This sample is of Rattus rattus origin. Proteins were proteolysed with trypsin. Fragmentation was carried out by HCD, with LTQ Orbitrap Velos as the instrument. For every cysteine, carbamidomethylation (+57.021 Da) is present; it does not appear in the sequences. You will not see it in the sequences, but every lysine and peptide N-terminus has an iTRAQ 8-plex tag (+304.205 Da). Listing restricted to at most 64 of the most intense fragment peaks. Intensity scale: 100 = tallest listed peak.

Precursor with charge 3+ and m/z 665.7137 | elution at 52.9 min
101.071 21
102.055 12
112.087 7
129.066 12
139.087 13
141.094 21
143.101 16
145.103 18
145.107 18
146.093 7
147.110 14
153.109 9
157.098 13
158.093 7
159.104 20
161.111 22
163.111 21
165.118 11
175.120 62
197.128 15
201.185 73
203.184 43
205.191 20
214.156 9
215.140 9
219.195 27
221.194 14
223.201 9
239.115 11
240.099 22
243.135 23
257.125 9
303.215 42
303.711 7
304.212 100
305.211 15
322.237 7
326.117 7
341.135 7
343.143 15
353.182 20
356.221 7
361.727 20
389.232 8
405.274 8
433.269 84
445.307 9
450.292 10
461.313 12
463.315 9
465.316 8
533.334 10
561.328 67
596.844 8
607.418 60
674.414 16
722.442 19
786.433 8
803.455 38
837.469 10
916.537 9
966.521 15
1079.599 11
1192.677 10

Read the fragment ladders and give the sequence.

Since the precursor at m/z 665.7137 has charge 3+, its neutral mass is 1994.119 Da.

y ions: C-terminus first, starting mass water plus a proton (19.018):
y1 175.120: +156.102 = R
y2 607.418: +432.298 = K(+304.21)
y3 722.442: +115.024 = D
y4 837.469: +115.027 = D
y5 966.521: +129.052 = E
y6 1079.599: +113.078 = L/I
y7 1192.677: +113.078 = L/I
Step from the final y ion to the whole peptide (MH+): 802.45 = an open gap

We read the b series from the N-terminus, starting from a proton (1.007):
b1 433.269: +432.262 = Q with the terminal +304.21
b2 561.328: +128.059 = Q
b3 674.414: +113.086 = L/I
b4 803.455: +129.041 = E
b5 916.537: +113.082 = L/I

The matched peptide is QQLELLEDDKR, calculated mass 1994.126 Da. The masses do not tell L from I, so that choice is not read from the ladders.

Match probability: 0.99
What each peak is: 175.120 [y1], 607.418 [y2], 304.212 [y2²⁺], 722.442 [y3], 361.727 [y3²⁺], 837.469 [y4], 966.521 [y5], 1079.599 [y6], 1192.677 [y7], 596.844 [y7²⁺], 433.269 [b1], 561.328 [b2], 674.414 [b3], 803.455 [b4], 916.537 [b5], 158.093 [y1-NH3], 786.433 [b4-NH3], 405.274 [a1], 533.334 [a2], 215.140 [int(LE-CO)], 243.135 [int(LE)], 356.221 [int(LEL)], 101.071 [immonium Q], 102.055 [immonium E], 112.087 [immonium R-NH3], 305.211 [intact tag]